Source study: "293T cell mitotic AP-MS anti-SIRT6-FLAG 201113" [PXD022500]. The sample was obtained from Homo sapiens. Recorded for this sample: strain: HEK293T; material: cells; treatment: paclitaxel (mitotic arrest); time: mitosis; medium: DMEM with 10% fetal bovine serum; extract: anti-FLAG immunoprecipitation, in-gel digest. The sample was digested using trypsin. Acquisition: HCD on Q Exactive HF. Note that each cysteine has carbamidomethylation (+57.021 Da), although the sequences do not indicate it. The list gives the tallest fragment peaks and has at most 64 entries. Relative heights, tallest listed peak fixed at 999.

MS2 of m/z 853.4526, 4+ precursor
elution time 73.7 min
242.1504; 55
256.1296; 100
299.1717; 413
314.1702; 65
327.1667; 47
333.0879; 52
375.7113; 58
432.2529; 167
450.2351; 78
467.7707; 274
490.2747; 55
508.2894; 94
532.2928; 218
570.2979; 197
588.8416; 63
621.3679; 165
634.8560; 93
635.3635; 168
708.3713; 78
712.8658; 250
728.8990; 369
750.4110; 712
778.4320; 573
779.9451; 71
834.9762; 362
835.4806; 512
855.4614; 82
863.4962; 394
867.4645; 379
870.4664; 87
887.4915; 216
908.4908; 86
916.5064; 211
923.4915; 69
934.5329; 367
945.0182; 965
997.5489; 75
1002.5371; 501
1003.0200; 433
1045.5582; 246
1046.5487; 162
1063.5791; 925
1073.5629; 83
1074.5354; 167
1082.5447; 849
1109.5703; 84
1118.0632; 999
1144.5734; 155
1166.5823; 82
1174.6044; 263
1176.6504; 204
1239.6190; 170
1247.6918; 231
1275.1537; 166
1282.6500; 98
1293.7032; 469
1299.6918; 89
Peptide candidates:
1. HLGSLLELAELACDGYLVSTPQRPPLYLER: 99%
PTMs: only the fixed ones
Calculated monoisotopic mass: 3409.7704 Da
Matched intensity: 71%
Cleavages seen: 16 of 29
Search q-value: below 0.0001
Source protein: Separin (ESPL1, Q14674)
Location: 70-99
Organism: Homo sapiens
Matched peaks: 887.4915 [y7]; 634.8560 [y10(2+) +PQR]; 728.8990 [y12(2+) +ST]; 778.4320 [y13(2+) +V]; 834.9762 [y14(2+) +L]; 916.5064 [y15(2+) +Y]; 945.0182 [y16(2+) +G]; 1002.5371 [y17(2+) +D]; 1082.5447 [y18(2+) +C]; 1118.0632 [y19(2+) +A]; 1174.6044 [y20(2+) +L]; 508.2894 [b5]; 621.3679 [b6 +L]; 750.4110 [b7 +E]; 375.7113 [b7(2+)]; 863.4962 [b8 +L]; 432.2529 [b8(2+)]; 934.5329 [b9 +A]; 467.7707 [b9(2+)]; 1063.5791 [b10 +E]; 532.2928 [b10(2+)]; 1176.6504 [b11 +L]; 588.8416 [b11(2+)]; 1247.6918 [b12 +A]; 870.4664 [y7-NH3]; 490.2747 [b5-H2O]; 1045.5582 [b10-H2O]; 314.1702 [int. ELA]; 327.1667 [int. TPQ]; 333.0879 [int. CDG]; 835.4806 [y14(2+) 13C]